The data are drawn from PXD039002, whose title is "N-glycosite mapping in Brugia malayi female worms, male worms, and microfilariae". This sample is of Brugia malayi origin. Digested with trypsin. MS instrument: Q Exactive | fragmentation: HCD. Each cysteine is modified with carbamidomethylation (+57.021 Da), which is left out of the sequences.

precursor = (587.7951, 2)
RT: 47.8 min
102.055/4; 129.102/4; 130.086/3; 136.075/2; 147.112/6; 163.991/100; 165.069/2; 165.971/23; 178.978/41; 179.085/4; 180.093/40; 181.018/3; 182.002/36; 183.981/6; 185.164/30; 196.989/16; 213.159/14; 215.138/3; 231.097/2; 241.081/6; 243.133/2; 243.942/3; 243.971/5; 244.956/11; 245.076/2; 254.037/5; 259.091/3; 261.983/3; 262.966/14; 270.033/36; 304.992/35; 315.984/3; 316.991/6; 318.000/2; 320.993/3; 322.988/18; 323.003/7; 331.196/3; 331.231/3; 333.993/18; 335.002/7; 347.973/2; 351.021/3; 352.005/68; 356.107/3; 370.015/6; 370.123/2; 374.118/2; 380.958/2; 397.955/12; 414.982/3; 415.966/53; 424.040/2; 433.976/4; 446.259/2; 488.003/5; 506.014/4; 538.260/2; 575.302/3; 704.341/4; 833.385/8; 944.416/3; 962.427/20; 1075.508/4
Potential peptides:
  VLEEEEDAIK (0.90)
Mass error: -0.7 ppm | Share of listed intensity explained: 15% | Source protein: T-complex protein 1 subunit gamma (bma-cct-3, A0A0K0IYP4) | Residues: 271-280 | Taxon: Brugia malayi | Measured neutral mass: 1173.576 Da | Stretches of unproven order: A8-I9
Ions assigned: 185.164: a(2) | 962.427: y(8) | 213.159: b(2) | 833.385: y(7) | 147.112: y(1) | 102.055: immonium E | 704.341: y(6) | 129.102: y(1)-H2O | 1075.508: y(9) | 944.416: y(8)-H2O | 331.231: y(3) | 130.086: y(1)-NH3 | 575.302: y(5) | 446.259: y(4) | 538.260: y(9) 2+